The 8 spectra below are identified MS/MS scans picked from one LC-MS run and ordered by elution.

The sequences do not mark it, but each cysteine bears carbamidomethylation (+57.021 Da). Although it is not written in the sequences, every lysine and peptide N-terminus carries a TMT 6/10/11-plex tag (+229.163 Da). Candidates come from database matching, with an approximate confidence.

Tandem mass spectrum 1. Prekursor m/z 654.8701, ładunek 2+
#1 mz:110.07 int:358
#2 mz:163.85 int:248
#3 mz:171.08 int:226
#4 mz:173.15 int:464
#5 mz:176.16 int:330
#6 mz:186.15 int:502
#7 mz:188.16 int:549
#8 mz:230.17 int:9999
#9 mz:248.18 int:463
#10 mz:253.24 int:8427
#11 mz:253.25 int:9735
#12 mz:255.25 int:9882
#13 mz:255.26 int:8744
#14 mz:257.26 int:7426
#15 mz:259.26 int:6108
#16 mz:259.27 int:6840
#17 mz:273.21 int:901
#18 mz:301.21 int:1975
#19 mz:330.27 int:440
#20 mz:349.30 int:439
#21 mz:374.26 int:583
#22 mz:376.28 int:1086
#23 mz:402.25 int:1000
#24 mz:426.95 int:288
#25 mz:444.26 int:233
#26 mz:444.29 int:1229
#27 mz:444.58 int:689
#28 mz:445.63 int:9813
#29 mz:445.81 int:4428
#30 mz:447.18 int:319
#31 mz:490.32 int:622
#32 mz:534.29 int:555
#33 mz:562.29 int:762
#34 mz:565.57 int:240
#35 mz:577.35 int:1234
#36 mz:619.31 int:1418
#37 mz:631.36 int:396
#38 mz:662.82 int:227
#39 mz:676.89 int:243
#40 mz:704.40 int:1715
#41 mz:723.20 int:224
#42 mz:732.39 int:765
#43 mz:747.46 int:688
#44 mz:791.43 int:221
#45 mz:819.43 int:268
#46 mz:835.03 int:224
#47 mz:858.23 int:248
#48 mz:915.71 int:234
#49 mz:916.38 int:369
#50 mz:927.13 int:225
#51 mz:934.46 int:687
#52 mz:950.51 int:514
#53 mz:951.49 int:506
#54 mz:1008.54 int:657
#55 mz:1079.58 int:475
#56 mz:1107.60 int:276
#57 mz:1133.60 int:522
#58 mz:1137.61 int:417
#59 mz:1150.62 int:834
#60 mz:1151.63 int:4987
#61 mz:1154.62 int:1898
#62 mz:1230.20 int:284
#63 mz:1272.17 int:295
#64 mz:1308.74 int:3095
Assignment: ATCGISNK - 90%
Modified residues: only the fixed ones
Measured neutral mass: 1307.726 Da
Labelled peaks: 230.17 is cleaved tag, 273.21 is a1, 301.21 is b1, 374.26 is a2, 376.28 is y1, 402.25 is b2, 490.32 is y2, 534.29 is a3, 562.29 is b3, 577.35 is y3, 619.31 is b4, 704.40 is a5, 732.39 is b5, 747.46 is y5, 791.43 is a6, 819.43 is b6, 1008.54 is y7, 1308.74 is precursor

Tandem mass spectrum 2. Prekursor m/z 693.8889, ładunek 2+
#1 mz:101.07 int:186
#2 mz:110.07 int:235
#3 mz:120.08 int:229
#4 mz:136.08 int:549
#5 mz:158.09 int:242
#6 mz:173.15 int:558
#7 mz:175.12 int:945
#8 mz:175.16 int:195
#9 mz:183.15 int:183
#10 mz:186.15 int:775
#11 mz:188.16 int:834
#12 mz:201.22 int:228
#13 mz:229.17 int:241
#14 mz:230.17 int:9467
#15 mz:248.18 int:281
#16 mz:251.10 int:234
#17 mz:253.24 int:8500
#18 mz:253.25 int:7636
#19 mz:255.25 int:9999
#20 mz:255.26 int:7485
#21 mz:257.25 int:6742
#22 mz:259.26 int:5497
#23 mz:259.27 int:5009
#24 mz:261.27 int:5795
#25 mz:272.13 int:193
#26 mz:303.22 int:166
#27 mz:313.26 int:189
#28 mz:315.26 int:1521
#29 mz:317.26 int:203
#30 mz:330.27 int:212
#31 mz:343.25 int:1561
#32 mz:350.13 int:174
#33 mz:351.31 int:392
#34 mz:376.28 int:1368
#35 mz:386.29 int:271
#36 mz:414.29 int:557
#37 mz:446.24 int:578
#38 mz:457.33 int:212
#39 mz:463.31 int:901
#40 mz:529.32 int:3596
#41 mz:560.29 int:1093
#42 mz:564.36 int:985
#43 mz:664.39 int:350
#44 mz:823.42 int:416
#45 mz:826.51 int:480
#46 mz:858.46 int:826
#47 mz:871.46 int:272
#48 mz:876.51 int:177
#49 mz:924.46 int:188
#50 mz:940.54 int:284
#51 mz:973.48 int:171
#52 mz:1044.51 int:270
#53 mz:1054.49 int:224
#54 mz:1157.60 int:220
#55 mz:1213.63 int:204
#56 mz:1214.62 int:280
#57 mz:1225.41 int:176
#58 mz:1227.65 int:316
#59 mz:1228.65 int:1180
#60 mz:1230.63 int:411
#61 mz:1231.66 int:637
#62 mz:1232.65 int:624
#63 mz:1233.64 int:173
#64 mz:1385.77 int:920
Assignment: LADYMTSK - 90%
Modified residues: only the fixed ones
Measured neutral mass: 1385.763 Da
Labelled peaks: 136.08 is immonium Y, 230.17 is cleaved tag, 315.26 is a1, 343.25 is b1, 376.28 is y1, 386.29 is a2, 414.29 is b2, 463.31 is y2, 529.32 is b3, 564.36 is y3, 823.42 is b5, 858.46 is y5, 924.46 is b6, 973.48 is y6, 1044.51 is y7

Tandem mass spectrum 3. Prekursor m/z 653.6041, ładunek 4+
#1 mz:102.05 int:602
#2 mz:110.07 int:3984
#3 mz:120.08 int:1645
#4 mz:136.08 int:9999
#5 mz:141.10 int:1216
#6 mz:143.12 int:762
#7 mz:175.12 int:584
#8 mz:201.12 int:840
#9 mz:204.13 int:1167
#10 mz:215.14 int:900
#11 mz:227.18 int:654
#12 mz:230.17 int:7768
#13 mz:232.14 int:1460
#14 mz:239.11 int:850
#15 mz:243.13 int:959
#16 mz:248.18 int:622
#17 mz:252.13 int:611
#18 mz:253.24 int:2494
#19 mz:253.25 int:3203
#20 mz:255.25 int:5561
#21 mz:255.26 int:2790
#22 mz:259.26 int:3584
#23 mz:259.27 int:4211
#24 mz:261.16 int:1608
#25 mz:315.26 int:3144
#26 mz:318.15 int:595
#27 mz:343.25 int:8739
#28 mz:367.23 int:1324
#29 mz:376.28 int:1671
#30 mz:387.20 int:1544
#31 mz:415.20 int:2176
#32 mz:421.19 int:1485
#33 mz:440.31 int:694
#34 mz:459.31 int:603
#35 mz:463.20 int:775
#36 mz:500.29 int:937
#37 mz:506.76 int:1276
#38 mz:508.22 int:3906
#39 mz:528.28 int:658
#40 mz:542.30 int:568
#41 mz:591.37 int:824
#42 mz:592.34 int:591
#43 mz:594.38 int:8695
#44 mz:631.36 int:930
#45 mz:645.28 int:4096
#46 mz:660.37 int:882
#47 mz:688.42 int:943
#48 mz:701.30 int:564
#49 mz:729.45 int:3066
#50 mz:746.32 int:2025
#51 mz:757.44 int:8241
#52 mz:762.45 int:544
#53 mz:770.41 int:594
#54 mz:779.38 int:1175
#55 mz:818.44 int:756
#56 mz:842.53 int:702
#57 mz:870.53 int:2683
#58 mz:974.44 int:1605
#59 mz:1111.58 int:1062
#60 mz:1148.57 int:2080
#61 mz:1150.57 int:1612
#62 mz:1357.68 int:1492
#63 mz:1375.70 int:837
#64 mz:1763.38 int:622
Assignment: HPQPEHGVYTVFVELGDTK - 90%
Modified residues: only the fixed ones
Measured neutral mass: 2610.387 Da
Labelled peaks: 102.05 is immonium E, 110.07 is immonium H, 120.08 is immonium F, 136.08 is immonium Y, 230.17 is cleaved tag, 367.23 is b1, 376.28 is y1, 421.19 is int PEHG, 459.31 is y2-18, 506.76 is b7^2, 592.34 is b3, 631.36 is y4-18, 660.37 is y10-18^2, 762.45 is y5, 818.44 is b5, 1111.58 is b8, 1357.68 is b10-18, 1375.70 is b10

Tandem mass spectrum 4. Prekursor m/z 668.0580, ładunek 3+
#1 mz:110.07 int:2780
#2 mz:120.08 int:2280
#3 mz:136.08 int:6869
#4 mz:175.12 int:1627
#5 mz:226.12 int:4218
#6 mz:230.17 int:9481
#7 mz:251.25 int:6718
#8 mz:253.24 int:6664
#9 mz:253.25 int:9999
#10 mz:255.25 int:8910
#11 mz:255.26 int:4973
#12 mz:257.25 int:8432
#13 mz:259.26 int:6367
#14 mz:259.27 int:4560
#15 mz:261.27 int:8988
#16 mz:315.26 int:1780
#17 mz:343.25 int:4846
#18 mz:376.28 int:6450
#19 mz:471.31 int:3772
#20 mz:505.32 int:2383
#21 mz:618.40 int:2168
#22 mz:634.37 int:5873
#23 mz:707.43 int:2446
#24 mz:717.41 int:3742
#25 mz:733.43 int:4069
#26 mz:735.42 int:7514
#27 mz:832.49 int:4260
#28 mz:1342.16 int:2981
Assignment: LQYTPLPQVDLEK - 99%
Modified residues: only the fixed ones
Measured neutral mass: 2001.152 Da
Labelled peaks: 136.08 is immonium Y, 230.17 is cleaved tag, 315.26 is a1, 343.25 is b1, 376.28 is y1, 471.31 is b2, 505.32 is y2, 618.40 is y3, 634.37 is b3, 707.43 is a4, 717.41 is b4-18, 733.43 is y4, 735.42 is b4, 832.49 is y5

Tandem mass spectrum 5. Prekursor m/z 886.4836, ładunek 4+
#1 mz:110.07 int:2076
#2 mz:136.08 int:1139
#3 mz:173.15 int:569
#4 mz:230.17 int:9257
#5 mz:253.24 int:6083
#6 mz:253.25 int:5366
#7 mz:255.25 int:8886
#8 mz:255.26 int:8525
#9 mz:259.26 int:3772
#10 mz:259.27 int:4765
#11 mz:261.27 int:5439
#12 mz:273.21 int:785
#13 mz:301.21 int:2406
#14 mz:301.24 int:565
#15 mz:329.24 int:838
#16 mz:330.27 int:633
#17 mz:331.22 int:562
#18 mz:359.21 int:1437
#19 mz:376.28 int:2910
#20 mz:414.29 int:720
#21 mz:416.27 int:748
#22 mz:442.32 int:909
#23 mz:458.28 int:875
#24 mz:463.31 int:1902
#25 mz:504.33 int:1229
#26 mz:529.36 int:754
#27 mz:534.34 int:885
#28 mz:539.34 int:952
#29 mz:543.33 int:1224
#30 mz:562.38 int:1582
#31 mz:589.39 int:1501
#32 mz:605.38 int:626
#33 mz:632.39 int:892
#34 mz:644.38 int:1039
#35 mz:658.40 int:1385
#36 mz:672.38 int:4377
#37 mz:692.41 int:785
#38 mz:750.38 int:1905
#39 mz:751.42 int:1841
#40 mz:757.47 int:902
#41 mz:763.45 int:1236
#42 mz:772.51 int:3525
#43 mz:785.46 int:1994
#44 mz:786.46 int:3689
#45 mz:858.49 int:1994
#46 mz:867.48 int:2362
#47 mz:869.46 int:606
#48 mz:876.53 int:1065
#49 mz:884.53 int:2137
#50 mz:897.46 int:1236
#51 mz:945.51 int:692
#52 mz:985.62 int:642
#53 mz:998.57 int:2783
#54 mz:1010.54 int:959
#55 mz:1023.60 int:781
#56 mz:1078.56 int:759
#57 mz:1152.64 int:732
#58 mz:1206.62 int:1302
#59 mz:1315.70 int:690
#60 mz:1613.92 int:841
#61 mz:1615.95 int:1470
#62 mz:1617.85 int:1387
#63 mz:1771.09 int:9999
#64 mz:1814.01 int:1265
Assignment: SVLEQYEQHIKPLIDSQMSPEQQK - 98%
Modified residues: only the fixed ones
Measured neutral mass: 3541.905 Da
Labelled peaks: 110.07 is immonium H, 136.08 is immonium Y, 230.17 is cleaved tag, 376.28 is y1, 416.27 is b2, 504.33 is y2, 529.36 is b3, 632.39 is y3, 658.40 is b4, 751.42 is b15^3, 786.46 is b5, 858.49 is y5, 1078.56 is b7, 1206.62 is b8, 1814.01 is b11
Looks chimeric with: ALEEIVNPIVSK, 2+, precursor 885.54. Ions: 414.29 is b2, 463.31 is y2, 543.33 is b3, 562.38 is y3, 672.38 is b4, 772.51 is y5, 785.46 is b5, 884.53 is b6, 985.62 is y7, 998.57 is b7

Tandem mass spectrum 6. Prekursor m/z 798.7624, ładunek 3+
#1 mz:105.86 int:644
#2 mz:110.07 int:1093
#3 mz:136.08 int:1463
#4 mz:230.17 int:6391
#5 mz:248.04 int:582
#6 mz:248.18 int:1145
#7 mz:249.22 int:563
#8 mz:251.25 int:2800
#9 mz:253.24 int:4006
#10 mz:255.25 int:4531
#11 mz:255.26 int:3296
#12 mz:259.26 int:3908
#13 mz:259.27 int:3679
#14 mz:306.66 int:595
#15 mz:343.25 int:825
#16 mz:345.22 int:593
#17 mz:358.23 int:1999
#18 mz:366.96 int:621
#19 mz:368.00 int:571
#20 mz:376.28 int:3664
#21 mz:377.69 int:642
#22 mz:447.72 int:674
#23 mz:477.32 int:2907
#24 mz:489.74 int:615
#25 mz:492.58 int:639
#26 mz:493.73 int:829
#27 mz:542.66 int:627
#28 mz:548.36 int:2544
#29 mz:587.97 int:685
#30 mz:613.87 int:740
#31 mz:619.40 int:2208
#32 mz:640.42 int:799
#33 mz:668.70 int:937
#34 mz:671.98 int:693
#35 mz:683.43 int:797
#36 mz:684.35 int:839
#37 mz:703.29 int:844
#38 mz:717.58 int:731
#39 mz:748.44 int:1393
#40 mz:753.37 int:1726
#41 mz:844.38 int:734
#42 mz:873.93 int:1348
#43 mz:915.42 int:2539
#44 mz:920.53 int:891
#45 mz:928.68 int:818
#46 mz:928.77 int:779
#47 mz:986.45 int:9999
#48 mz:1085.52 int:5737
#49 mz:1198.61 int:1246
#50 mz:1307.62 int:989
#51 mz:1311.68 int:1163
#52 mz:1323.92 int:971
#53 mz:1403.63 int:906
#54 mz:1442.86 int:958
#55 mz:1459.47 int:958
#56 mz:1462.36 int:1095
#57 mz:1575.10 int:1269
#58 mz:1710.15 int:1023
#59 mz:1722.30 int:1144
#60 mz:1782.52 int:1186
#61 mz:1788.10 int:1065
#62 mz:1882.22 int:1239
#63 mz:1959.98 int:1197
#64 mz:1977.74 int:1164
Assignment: QPNDCAAVILYTAEAATK - 99%
Modified residues: only the fixed ones
Measured neutral mass: 2393.265 Da
Labelled peaks: 136.08 is immonium Y, 230.17 is cleaved tag, 358.23 is b1, 376.28 is y1, 477.32 is y2, 548.36 is y3, 619.40 is y4, 684.35 is b4, 748.44 is y5, 844.38 is b5, 915.42 is b6, 920.53 is y7, 986.45 is b7, 1085.52 is b8, 1198.61 is b9, 1311.68 is b10

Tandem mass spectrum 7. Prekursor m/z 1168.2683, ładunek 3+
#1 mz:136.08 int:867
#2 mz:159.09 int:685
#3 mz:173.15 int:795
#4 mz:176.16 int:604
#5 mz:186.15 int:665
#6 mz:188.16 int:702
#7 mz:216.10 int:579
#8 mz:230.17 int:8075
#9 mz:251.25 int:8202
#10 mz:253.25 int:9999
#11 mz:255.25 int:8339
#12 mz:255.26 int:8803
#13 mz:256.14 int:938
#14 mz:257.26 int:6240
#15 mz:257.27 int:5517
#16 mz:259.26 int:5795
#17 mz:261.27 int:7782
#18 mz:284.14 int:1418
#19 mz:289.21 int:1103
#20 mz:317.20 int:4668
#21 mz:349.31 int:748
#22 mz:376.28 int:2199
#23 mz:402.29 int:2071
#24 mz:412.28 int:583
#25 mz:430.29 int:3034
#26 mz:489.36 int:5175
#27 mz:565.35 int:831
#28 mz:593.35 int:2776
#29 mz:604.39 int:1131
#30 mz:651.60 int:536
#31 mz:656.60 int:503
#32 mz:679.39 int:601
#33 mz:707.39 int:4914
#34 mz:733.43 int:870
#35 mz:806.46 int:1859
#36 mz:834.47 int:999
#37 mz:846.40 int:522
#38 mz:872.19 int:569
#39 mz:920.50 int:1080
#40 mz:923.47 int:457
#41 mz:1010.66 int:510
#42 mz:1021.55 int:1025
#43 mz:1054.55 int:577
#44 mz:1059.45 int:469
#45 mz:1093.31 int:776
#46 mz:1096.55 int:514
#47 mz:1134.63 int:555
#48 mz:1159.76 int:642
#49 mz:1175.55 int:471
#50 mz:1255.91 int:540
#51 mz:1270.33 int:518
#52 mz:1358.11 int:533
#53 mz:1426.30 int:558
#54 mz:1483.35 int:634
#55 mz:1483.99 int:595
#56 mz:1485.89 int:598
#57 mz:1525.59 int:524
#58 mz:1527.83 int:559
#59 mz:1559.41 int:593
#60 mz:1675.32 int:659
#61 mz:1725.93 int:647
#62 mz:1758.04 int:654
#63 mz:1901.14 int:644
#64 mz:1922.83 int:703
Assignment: SLYNVNTLTGRPWWTAEETGYTEDLK - 99%
Modified residues: only the fixed ones
Measured neutral mass: 3501.783 Da
Labelled peaks: 136.08 is immonium Y, 159.09 is immonium W, 230.17 is cleaved tag, 289.21 is a1, 317.20 is b1, 376.28 is y1, 402.29 is a2, 412.28 is b2-18, 430.29 is b2, 489.36 is y2, 565.35 is a3, 593.35 is b3, 604.39 is y3, 679.39 is a4, 707.39 is b4, 733.43 is y4, 806.46 is b5, 834.47 is y5, 920.50 is b6, 1021.55 is b7, 1054.55 is y7, 1134.63 is b8, 1527.83 is b12-18

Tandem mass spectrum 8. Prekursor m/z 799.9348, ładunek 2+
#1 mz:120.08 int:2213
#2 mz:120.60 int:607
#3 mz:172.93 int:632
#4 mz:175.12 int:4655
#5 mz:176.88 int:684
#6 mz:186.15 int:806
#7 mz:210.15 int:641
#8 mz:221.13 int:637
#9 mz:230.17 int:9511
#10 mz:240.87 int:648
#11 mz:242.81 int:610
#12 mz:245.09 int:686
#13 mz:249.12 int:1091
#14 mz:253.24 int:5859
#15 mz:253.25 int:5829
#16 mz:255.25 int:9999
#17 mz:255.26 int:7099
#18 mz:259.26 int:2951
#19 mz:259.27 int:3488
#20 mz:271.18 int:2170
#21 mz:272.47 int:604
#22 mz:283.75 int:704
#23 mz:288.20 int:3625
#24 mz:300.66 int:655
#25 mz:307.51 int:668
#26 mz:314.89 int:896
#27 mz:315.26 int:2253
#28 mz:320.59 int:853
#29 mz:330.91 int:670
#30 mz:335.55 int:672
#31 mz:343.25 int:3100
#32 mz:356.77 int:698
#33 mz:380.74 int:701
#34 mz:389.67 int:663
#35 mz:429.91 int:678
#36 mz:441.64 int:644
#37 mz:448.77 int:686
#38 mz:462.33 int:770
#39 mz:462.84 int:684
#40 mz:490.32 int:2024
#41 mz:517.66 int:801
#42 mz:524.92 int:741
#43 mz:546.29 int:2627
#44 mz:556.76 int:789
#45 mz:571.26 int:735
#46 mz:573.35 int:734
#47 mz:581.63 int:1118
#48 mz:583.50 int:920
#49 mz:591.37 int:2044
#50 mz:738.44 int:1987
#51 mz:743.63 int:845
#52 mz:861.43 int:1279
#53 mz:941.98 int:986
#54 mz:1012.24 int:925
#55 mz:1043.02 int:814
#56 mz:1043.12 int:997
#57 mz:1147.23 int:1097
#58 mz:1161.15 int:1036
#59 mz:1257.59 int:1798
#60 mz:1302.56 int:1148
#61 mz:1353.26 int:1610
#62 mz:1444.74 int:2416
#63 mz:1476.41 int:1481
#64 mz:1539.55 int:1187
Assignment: LFTFLSDEEIR - 99%
Modified residues: only the fixed ones
Measured neutral mass: 1597.855 Da
Labelled peaks: 120.08 is immonium F, 175.12 is y1, 230.17 is cleaved tag, 271.18 is y2-17, 288.20 is y2, 315.26 is a1, 343.25 is b1, 462.33 is a2, 490.32 is b2, 546.29 is y4, 573.35 is b3-18, 591.37 is b3, 738.44 is b4, 861.43 is y7

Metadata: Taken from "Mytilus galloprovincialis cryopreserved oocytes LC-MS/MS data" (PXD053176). Derived from Mytilus galloprovincialis. Experimental condition: material: oocytes; multiplexed conditions: seawater control, DMSO 1.5 M, ethylene glycol 1.5 M, each cryoprotectant with flash freezing or monitored slow freezing; fraction: 5. Digestion: trypsin. Data were collected on LTQ Orbitrap Elite.